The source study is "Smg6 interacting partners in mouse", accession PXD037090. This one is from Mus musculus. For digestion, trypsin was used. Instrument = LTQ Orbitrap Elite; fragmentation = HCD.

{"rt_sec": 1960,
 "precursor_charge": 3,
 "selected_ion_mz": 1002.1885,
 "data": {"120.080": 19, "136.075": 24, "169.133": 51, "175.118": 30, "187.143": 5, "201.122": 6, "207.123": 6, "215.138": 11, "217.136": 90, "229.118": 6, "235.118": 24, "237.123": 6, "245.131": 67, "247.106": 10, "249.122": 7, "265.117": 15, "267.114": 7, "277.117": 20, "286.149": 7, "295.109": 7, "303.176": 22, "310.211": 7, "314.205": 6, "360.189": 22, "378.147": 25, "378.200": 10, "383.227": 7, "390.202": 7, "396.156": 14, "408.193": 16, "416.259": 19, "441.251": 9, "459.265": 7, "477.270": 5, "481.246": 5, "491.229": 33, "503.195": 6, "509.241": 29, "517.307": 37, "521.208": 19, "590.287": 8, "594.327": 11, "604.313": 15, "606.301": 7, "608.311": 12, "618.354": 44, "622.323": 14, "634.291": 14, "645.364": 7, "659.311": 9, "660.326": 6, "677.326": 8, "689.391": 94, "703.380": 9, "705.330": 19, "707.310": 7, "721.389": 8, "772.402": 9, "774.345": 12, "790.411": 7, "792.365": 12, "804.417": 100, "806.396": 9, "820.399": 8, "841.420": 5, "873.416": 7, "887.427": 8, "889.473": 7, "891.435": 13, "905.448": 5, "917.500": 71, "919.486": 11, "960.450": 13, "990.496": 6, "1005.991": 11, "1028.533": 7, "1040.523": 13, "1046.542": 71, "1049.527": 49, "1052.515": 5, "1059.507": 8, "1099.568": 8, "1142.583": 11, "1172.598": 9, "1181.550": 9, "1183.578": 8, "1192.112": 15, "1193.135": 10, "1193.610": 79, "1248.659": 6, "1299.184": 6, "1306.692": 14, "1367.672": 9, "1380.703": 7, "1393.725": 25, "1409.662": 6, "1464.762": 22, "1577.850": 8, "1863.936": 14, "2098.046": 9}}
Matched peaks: 120.080 -> F immonium | 136.075 -> Y immonium | 175.118 -> y1+ | 187.143 -> int TL-CO | 201.122 -> int SL | 207.123 -> int PH-CO | 215.138 -> int TL | 217.136 -> a2+ | 229.118 -> int DI | 235.118 -> int PH | 237.123 -> int YT-CO | 245.131 -> b2+ | 247.106 -> int YT-H2O | 249.122 -> int FE-CO | 265.117 -> int YT | 267.114 -> int MY-CO | 277.117 -> int FE | 286.149 -> y2-NH3+ | 295.109 -> int MY | 303.176 -> y2+ | 314.205 -> int TLV | 360.189 -> int YTL-H2O | 378.147 -> int MYT-H2O | 378.200 -> int YTL | 383.227 -> int VSVP | 390.202 -> int LFE | 396.156 -> int MYT | 408.193 -> b3+ | 416.259 -> y3+ | 477.270 -> int YTLV | 481.246 -> a4+ | 491.229 -> b4-H2O+ | 509.241 -> b4+ | 517.307 -> y4+ | 521.208 -> int PHGND | 594.327 -> a5+ | 604.313 -> b5-H2O+ | 618.354 -> y5+ | 622.323 -> b5+ | 634.291 -> int PHGNDI | 689.391 -> y6+ | 703.380 -> b6-H2O+ | 721.389 -> b6+ | 790.411 -> b7-H2O+ | 804.417 -> y7+ | 841.420 -> b16-NH3++ | 889.473 -> b8-H2O+ | 917.500 -> y8+ | 1028.533 -> y9-H2O+ | 1040.523 -> y19-H2O++ | 1046.542 -> y9+ | 1049.527 -> y19++ | 1142.583 -> y21++ | 1192.112 -> y22++ | 1193.610 -> y10+ | 1248.659 -> y23++ | 1299.184 -> y24++ | 1306.692 -> y11+ | 1380.703 -> y25++ | 1393.725 -> y12+ | 1464.762 -> y13+ | 1577.850 -> y14+ | 1863.936 -> y17+ | 2098.046 -> y19+
Interpretation: IMYTLVSVPHGNDIASLFELDATTLQR (prob. 0.99)
Mods: none | Precursor mass error: +2.0 ppm | Matched intensity: 80% | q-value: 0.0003 | Protein's organism: Mus musculus